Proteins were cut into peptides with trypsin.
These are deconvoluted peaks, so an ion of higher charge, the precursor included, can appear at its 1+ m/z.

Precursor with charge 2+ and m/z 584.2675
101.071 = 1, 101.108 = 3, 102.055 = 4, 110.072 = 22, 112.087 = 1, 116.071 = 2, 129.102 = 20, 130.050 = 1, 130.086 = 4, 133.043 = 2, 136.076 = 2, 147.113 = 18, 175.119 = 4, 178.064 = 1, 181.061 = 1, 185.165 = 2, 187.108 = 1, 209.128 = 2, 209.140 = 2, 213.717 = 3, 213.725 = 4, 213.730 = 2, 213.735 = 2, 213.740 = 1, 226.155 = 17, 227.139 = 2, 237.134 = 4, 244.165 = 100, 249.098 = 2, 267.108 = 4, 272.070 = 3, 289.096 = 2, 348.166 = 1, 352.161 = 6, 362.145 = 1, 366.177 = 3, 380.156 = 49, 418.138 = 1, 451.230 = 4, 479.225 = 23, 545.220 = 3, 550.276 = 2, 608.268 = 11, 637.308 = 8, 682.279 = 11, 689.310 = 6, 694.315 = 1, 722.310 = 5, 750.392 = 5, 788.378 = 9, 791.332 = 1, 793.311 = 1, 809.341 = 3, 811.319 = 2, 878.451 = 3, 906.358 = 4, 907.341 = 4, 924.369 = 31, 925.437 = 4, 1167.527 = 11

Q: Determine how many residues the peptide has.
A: It has 10 residues.

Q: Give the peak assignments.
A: 147.113 is y1 +K | 244.165 is y2 +P | 689.310 is y6 | 788.378 is y7 +V | 925.437 is y8 +H | 380.156 is b3 +[Acetyl]-AEH | 479.225 is b4 +V | 608.268 is b5 +E | 722.310 is b6 +N | 809.341 is b7 +S | 924.369 is b8 +D | 129.102 is y1-H2O | 130.086 is y1-NH3 | 226.155 is y2-H2O | 227.139 is y2-NH3 | 362.145 is b3-H2O | 791.332 is b7-H2O | 906.358 is b8-H2O | 907.341 is b8-NH3 | 352.161 is a3 | 451.230 is a4 | 694.315 is a6 | 1167.527 is parent | 209.140 is internal HV-CO | 237.134 is internal HV | 249.098 is internal EH-H2O | 267.108 is internal EH | 348.166 is internal EHV-H2O | 366.177 is internal EHV | 101.108 is Imm-K | 102.055 is Imm-E | 110.072 is Imm-H

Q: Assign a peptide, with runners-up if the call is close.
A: [Acetyl]-AEHVENSDPK (very strong, 99%)

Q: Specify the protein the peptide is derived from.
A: Reticulon-like protein (LOC104218233, A0A1U7VFY0, Nicotiana sylvestris), residues 2 to 11; it is shared, with other genes numbering 2.